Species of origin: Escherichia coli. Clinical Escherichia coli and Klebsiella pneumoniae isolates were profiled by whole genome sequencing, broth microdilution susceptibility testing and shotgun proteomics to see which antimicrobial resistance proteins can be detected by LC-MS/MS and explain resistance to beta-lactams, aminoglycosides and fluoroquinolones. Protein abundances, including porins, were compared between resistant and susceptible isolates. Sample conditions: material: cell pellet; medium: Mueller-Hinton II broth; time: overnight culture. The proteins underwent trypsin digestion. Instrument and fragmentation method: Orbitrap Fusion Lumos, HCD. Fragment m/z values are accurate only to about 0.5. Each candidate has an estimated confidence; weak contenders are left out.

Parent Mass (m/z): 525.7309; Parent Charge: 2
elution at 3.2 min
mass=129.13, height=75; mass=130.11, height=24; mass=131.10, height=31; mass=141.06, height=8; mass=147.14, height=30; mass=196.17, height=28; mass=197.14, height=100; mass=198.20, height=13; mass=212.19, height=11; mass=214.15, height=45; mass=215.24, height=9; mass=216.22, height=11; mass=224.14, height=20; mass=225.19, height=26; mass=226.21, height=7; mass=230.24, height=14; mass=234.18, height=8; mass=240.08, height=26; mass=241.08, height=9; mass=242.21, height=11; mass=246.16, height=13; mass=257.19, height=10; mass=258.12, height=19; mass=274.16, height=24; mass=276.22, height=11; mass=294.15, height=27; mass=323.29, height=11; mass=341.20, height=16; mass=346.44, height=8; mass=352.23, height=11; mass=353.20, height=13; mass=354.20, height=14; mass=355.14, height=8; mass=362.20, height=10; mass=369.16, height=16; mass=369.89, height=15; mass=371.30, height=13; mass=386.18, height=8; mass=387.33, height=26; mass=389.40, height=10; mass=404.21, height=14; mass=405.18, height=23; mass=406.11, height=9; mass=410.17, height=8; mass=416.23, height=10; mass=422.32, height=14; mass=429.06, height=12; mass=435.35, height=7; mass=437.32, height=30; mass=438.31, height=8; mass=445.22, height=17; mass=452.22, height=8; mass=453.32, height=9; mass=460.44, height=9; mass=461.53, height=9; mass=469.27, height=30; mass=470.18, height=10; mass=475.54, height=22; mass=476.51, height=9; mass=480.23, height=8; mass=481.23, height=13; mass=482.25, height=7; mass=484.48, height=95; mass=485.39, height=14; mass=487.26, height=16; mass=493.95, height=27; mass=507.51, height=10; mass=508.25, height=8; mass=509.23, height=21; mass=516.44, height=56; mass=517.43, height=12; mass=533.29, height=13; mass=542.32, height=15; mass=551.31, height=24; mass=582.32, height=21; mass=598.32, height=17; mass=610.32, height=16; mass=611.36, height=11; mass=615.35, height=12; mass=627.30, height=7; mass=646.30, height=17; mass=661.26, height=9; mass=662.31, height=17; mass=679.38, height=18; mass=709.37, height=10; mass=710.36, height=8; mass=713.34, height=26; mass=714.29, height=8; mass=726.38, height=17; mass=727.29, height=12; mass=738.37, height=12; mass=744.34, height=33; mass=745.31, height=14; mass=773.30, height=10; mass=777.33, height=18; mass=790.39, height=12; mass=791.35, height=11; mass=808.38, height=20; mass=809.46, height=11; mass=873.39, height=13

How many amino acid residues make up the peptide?
8 residues long.

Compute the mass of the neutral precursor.
The expression (m/z − 1.00728) × 2 evaluates to 1049.447 Da.

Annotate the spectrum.
| m/z | ion |
|---|---|
| 147.14 | y1+ |
| 234.18 | y2+ |
| 362.20 | y3+ |
| 509.23 | y4+ |
| 646.30 | y5+ |
| 777.33 | y6+ |
| 469.27 | y7++ |
| 274.16 | b2+ |
| 405.18 | b3+ |
| 542.32 | b4+ |
| 129.13 | y1-H2O+ |
| 246.16 | a2+ |
| 516.44 | precursor-H2O++ |

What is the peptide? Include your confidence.
LC(cam)MHM(ox)QSK (99%)

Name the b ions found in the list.
b2, b3 and b4.

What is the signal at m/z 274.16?
m/z 274.16 corresponds to b2+, i.e. the first 2 residues (LC), charge 1+.

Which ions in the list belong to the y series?
y1, y2, y3, y4, y5, y6 and y7.

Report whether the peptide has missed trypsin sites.
Zero.